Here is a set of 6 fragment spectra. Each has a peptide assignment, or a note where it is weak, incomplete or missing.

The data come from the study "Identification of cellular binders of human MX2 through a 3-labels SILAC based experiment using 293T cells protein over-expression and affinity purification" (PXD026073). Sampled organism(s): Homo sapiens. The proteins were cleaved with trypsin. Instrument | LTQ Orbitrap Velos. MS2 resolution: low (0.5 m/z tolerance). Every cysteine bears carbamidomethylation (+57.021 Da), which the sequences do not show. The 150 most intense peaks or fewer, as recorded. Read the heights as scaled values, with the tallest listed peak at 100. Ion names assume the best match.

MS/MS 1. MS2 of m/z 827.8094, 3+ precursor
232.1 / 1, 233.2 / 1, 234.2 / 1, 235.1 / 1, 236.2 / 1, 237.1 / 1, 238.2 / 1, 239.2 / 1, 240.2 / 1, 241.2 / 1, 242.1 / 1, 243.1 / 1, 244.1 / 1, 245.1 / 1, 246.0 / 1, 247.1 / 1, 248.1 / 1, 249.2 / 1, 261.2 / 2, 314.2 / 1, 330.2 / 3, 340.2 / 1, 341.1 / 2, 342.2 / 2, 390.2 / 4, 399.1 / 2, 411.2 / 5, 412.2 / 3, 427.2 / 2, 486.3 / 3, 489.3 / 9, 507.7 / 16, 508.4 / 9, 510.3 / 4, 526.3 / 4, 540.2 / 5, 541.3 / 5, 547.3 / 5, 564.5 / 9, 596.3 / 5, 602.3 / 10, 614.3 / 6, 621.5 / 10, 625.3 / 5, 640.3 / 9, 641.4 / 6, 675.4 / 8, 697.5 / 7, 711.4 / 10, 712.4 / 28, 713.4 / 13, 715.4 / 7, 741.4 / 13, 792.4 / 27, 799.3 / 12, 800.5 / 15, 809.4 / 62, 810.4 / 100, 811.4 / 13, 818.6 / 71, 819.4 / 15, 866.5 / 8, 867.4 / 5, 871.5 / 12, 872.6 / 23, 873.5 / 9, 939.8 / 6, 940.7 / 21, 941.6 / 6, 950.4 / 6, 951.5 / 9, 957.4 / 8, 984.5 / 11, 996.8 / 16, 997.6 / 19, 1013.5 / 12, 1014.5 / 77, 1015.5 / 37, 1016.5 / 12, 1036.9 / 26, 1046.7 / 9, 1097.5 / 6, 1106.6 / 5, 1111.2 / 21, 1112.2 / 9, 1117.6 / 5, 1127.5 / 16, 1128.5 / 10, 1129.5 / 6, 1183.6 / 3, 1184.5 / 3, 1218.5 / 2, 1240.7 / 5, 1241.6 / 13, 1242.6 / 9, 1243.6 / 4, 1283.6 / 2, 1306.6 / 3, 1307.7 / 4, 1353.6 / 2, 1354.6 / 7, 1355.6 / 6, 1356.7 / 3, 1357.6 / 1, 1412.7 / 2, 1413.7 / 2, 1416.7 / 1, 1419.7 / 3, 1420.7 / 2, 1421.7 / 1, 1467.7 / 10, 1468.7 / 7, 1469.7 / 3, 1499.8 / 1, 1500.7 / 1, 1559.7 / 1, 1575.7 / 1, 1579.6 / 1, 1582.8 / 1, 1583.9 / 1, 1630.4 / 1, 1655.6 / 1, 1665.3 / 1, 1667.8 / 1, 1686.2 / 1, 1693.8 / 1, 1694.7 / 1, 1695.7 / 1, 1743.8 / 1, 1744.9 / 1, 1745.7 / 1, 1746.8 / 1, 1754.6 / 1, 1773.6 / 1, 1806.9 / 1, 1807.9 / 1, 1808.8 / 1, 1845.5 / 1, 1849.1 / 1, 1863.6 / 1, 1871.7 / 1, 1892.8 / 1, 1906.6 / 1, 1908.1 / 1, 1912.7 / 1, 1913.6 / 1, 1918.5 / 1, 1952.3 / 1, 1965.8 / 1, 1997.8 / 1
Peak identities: [(411.2, "y3+"), (547.3, "y4+"), (675.4, "y5+"), (1014.5, "y8+"), (507.7, "y8++"), (1127.5, "y9+"), (564.5, "y9++"), (1240.7, "y10+"), (872.6, "y14++"), (940.7, "y15++"), (996.8, "y16++"), (1046.7, "y17++"), (1111.2, "y18++"), (261.2, "b2+"), (390.2, "b3+"), (489.3, "b4+"), (602.3, "b5+"), (1241.6, "b10+"), (1354.6, "b11+"), (1467.7, "b12+"), (818.6, "b7-NH3+"), (741.4, "y18+++ or y12-H2O++"), (819.4, "b7-NH3+ isotope"), (1015.5, "y8+ isotope"), (1128.5, "y9+ isotope"), (1242.6, "b10+ isotope"), (1355.6, "b11+ isotope"), (1468.7, "b12+ isotope")]
Sequences that fit:
1. FLEVIK[Label:13C(6)15N(2)]PFCVILPEIQK[Label:13C(6)15N(2)]PER[Label:13C(6)15N(4)] | 99%
Source protein: Protein transport protein Sec61 subunit alpha isoform 1 (SEC61A1, P61619)

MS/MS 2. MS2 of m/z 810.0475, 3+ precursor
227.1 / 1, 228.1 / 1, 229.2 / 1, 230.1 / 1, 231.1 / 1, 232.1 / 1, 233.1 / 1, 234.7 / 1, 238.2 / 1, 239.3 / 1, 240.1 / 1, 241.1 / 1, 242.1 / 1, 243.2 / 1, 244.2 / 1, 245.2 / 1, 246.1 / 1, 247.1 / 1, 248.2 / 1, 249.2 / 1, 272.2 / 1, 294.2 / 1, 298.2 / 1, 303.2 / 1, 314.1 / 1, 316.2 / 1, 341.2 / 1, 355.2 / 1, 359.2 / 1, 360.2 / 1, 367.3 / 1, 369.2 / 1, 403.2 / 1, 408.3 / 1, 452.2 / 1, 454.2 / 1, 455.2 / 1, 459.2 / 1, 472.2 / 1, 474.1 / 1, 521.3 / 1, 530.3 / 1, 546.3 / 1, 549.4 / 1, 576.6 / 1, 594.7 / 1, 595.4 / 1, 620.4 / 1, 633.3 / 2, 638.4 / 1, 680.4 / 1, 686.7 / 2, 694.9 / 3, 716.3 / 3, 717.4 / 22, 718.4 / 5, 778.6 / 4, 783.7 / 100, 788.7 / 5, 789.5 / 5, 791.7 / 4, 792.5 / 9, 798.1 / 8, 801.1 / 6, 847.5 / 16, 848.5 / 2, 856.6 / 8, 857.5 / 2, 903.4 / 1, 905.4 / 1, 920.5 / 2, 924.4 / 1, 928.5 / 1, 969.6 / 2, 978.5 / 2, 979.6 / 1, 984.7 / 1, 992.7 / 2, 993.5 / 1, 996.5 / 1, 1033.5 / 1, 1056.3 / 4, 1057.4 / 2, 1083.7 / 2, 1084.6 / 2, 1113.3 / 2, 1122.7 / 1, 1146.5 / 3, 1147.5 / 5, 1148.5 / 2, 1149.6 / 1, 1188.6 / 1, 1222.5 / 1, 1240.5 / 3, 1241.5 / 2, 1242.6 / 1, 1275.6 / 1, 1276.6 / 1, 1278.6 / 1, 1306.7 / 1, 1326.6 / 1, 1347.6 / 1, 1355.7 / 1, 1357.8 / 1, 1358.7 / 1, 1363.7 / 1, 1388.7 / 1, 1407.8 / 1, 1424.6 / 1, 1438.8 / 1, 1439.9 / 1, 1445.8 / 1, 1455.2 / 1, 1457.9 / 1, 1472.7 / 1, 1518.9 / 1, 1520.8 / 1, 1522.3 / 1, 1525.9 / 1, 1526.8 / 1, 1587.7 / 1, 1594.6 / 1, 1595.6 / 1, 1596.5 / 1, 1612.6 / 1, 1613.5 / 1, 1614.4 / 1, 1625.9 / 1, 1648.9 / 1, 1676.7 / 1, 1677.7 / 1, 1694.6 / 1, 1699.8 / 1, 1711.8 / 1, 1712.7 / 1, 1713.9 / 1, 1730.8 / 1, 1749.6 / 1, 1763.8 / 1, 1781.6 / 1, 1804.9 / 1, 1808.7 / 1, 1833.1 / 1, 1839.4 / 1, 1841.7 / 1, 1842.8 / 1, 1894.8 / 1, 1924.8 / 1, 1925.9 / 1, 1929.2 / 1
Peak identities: [(717.4, "y7+"), (716.3, "b6+"), (1056.3, "b9+"), (1240.5, "b11+"), (856.6, "b16++"), (798.1, "b15-H2O++"), (847.5, "b16-H2O++"), (718.4, "y7+ isotope"), (1057.4, "b9+ isotope"), (1241.5, "b11+ isotope")]
Sequences that fit:
1. CVACQN[Ammonia-loss]PDKPSPSTSVPAPASFK | 20%
2. CVACQ[Ammonia-loss]NPDKPSPSTSVPAPASFK | 10%

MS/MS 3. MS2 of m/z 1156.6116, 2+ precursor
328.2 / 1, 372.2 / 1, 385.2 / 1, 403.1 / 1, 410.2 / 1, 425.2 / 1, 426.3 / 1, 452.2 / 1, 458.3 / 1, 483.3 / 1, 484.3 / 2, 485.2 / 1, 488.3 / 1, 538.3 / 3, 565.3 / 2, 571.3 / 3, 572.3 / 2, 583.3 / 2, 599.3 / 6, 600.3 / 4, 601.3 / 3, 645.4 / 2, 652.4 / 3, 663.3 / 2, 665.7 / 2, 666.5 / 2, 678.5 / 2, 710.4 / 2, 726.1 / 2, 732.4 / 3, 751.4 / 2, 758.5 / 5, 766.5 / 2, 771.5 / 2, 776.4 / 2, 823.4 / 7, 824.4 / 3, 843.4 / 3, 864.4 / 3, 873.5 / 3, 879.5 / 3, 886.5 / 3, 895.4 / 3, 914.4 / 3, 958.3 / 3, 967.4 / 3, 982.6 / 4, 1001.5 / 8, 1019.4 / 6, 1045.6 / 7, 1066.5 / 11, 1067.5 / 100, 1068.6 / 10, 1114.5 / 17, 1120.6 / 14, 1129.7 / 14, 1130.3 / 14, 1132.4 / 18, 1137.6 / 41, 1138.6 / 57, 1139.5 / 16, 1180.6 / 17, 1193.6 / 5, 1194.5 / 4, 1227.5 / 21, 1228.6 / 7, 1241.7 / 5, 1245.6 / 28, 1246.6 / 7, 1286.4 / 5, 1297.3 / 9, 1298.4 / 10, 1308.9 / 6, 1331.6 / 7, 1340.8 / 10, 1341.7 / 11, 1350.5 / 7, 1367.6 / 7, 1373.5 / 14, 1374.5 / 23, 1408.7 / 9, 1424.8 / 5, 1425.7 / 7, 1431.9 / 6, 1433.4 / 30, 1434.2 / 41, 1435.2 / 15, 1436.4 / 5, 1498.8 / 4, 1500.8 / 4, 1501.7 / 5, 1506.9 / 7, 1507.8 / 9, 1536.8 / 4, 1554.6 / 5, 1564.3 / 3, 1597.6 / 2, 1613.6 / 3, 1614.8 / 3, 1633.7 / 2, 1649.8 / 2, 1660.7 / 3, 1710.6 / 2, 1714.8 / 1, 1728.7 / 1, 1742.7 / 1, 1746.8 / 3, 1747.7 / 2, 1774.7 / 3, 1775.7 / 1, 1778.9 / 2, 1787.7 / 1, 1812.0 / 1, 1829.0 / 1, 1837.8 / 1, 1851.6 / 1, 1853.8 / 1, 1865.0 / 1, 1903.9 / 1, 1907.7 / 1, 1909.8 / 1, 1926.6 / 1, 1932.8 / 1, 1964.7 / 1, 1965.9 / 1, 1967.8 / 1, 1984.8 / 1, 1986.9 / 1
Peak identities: [(538.3, "y4+"), (652.4, "y5+"), (766.5, "y6+"), (823.4, "y7+"), (1067.5, "y9+"), (1180.6, "y10+"), (1408.7, "y12+"), (1536.8, "y13+"), (1649.8, "y14+"), (776.4, "b6+"), (1019.4, "b8+"), (1132.4, "b9+"), (1245.6, "b10+"), (1660.7, "b14+"), (1774.7, "b15+"), (645.4, "b5-H2O+"), (758.5, "b6-H2O+"), (886.5, "b7-H2O+"), (1001.5, "b8-H2O+"), (1114.5, "b9-H2O+"), (1227.5, "b10-H2O+"), (824.4, "y7+ isotope"), (1068.6, "y9+ isotope"), (1246.6, "b10+ isotope"), (1775.7, "b15+ isotope")]
Sequences that fit:
1. SIFWELQDIIPFGNNPIFR[Label:13C(6)] | 99%
Source protein: Delta(24)-sterol reductase (DHCR24, Q15392)

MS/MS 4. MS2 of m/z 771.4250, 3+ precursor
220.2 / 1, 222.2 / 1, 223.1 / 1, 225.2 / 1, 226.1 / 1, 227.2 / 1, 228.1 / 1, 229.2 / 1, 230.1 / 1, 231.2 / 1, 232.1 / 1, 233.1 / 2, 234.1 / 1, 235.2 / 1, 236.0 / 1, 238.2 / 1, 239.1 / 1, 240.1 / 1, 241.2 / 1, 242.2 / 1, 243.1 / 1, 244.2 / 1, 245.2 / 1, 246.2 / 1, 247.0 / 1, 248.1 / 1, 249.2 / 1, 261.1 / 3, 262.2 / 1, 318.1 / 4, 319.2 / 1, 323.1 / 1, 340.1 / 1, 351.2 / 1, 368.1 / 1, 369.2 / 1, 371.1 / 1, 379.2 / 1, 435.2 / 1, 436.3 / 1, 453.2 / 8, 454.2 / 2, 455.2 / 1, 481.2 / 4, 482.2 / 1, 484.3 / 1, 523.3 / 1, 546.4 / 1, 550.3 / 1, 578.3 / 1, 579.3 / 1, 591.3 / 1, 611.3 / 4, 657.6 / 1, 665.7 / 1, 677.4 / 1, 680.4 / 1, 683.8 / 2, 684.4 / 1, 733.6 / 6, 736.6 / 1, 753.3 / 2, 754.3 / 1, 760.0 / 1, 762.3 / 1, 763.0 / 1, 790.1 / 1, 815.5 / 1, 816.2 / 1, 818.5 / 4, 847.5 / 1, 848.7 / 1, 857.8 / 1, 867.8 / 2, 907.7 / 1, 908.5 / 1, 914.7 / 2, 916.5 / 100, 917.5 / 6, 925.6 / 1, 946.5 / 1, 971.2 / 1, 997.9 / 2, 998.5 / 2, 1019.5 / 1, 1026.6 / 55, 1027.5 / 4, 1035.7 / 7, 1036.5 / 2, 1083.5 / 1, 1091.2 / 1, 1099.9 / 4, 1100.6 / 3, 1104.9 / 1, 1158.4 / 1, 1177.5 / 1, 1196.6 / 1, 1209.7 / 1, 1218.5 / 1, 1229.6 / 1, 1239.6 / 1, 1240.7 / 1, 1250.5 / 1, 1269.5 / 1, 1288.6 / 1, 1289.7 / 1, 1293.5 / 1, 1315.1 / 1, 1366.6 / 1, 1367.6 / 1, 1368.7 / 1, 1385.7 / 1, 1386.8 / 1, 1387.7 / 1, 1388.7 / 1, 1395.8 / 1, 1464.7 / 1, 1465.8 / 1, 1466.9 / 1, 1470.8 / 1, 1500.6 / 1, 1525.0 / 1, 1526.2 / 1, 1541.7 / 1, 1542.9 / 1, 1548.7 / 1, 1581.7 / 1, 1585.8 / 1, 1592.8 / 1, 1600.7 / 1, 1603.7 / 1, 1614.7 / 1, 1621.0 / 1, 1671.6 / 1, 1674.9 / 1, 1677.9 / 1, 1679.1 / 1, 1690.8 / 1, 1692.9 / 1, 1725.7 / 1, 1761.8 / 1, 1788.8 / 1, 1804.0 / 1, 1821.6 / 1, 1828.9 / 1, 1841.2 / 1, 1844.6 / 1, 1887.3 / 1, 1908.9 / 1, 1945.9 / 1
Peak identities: [(733.6, "y14++"), (818.5, "y16++"), (916.5, "y18++"), (611.3, "y18+++"), (997.9, "y19++"), (1026.6, "y20++"), (1099.9, "y21++"), (261.1, "b2+"), (318.1, "b3+"), (481.2, "b4+"), (453.2, "a4+"), (482.2, "b4+ isotope")]
Sequences that fit:
1. IFGYPVGIVGNNGVLFSESAK[Label:13C(6)15N(2)]K[Label:13C(6)15N(2)] | 90%
Source protein: Methylcrotonoyl-CoA carboxylase beta chain, mitochondrial (MCCC2, Q9HCC0)

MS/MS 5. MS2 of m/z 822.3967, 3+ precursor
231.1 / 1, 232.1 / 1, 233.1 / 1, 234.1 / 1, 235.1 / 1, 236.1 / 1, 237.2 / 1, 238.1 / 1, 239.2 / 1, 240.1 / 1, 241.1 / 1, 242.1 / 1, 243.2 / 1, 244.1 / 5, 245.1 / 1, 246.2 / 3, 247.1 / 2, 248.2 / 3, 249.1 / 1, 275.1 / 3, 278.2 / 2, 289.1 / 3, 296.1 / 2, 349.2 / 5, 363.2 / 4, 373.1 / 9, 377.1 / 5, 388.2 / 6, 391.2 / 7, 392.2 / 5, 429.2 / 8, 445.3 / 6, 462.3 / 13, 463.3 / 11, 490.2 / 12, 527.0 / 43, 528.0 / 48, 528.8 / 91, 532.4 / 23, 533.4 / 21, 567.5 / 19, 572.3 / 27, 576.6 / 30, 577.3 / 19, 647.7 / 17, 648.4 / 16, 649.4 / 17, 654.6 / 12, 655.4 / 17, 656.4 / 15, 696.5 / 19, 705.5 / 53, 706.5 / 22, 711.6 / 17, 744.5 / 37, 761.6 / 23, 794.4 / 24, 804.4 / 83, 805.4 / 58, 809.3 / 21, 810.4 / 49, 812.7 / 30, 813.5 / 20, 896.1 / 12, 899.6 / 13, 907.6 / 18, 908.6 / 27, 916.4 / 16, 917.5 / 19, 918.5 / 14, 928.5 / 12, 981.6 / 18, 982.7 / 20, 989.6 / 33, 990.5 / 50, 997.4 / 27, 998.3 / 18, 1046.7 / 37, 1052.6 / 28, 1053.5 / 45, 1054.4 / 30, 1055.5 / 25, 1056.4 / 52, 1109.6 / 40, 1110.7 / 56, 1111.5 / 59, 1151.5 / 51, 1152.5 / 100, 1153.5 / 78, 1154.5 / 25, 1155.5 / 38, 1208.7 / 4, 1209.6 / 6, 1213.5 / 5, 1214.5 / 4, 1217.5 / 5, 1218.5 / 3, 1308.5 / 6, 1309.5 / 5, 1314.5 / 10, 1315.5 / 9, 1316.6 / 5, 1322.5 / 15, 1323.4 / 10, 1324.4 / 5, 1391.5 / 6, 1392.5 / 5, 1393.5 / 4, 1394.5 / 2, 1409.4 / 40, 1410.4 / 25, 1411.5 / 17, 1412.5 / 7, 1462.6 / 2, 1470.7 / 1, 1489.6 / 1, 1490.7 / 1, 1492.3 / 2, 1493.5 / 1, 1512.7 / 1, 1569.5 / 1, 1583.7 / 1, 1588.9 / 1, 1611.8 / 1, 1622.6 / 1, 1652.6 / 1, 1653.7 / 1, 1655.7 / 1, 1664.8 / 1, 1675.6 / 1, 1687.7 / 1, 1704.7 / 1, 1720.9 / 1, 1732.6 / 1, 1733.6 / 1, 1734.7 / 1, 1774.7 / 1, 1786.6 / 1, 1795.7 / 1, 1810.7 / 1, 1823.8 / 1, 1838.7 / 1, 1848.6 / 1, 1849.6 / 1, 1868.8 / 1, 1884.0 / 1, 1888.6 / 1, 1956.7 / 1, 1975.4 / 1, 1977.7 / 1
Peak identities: [(248.2, "y2+"), (655.4, "y5+"), (1056.4, "y9+"), (528.8, "y9++"), (572.3, "y10++"), (761.6, "y13++"), (990.5, "y16++"), (1046.7, "y17++"), (1111.5, "y18++"), (244.1, "b2+"), (373.1, "b3+"), (649.4, "b5+"), (1209.6, "b9+"), (1322.5, "b10+"), (1409.4, "b11+"), (705.5, "b11++"), (1109.6, "b18++"), (490.2, "y4-H2O+"), (981.6, "y16-H2O++"), (696.5, "b11-H2O++"), (1323.4, "b10+ isotope"), (1410.4, "b11+ isotope")]
Sequences that fit:
1. DQELYFFHELSPGSCFFLPK[Label:2H(4)] | 99%
Source protein: Threonine--tRNA ligase 1, cytoplasmic (TARS1, P26639)

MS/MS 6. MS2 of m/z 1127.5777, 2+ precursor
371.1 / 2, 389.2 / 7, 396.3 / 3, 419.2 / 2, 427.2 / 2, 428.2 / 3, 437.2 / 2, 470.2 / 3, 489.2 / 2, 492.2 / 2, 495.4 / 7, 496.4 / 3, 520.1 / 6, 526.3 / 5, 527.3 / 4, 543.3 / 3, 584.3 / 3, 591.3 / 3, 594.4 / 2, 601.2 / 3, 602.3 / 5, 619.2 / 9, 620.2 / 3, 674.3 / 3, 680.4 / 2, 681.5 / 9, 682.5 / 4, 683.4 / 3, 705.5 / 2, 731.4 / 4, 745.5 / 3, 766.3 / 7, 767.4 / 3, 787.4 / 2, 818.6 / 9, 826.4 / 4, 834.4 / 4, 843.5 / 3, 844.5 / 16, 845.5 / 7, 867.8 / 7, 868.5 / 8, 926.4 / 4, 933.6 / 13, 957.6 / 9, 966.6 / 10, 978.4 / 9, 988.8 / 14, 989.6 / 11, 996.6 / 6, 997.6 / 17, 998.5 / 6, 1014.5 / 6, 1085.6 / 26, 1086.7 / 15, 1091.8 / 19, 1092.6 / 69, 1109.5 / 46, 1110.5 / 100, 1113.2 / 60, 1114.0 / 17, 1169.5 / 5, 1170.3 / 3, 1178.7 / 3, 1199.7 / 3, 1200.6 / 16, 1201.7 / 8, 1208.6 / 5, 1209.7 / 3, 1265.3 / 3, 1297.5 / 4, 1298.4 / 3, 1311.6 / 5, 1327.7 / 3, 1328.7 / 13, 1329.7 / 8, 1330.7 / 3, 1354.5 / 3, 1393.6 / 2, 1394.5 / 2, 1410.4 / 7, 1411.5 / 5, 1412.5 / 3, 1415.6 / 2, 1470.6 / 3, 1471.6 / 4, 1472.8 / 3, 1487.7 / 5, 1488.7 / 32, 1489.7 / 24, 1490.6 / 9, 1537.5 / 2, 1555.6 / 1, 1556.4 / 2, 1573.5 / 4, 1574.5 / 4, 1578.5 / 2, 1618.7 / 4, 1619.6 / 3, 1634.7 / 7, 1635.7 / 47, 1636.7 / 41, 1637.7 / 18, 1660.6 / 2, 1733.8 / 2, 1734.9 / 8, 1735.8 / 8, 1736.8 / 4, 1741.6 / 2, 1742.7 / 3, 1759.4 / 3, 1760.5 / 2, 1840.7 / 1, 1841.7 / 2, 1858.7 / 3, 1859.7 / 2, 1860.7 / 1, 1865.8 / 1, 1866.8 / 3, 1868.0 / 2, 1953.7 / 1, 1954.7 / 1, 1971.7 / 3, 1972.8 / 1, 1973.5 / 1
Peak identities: [(396.3, "y3+"), (495.4, "y4+"), (594.4, "y5+"), (681.5, "y6+"), (844.5, "y7+"), (957.6, "y8+"), (1085.6, "y9+"), (543.3, "y9++"), (1200.6, "y10+"), (1328.7, "y11+"), (1488.7, "y12+"), (1635.7, "y13+"), (818.6, "y13++"), (1734.9, "y14+"), (933.6, "y15++"), (997.6, "y16++"), (389.2, "b3+"), (520.1, "b4+"), (619.2, "b5+"), (766.3, "b6+"), (926.4, "b7+"), (1169.5, "b9+"), (1297.5, "b10+"), (1410.4, "b11+"), (1573.5, "b12+"), (1660.6, "b13+"), (1858.7, "b15+"), (1971.7, "b16+"), (826.4, "y7-H2O+"), (1311.6, "y11-NH3+"), (1471.6, "y12-NH3+"), (1618.7, "y13-NH3+"), (371.1, "b3-H2O+"), (601.2, "b5-H2O+"), (602.3, "b5-NH3+"), (1555.6, "b12-H2O+"), (1741.6, "b14-H2O+"), (1742.7, "b14-NH3+"), (1840.7, "b15-H2O+"), (1841.7, "b15-NH3+"), (492.2, "a4+"), (496.4, "y4+ isotope"), (620.2, "b5+ isotope"), (682.5, "y6+ isotope"), (767.4, "b6+ isotope"), (845.5, "y7+ isotope"), (1086.7, "y9+ isotope"), (1170.3, "b9+ isotope"), (1201.7, "y10+ isotope"), (1298.4, "b10+ isotope"), (1329.7, "y11+ isotope"), (1411.5, "b11+ isotope"), (1472.8, "y12-NH3+ isotope"), (1489.7, "y12+ isotope"), (1574.5, "b12+ isotope"), (1619.6, "y13-NH3+ isotope"), (1636.7, "y13+ isotope"), (1735.8, "y14+ isotope"), (1859.7, "b15+ isotope"), (1972.8, "b16+ isotope")]
Sequences that fit:
1. MEQMVFCQDQIYSVVLK[Label:2H(4)]K[Label:2H(4)] | 99%
Source protein: Interferon-induced GTP-binding protein Mx2 (MX2, P20592)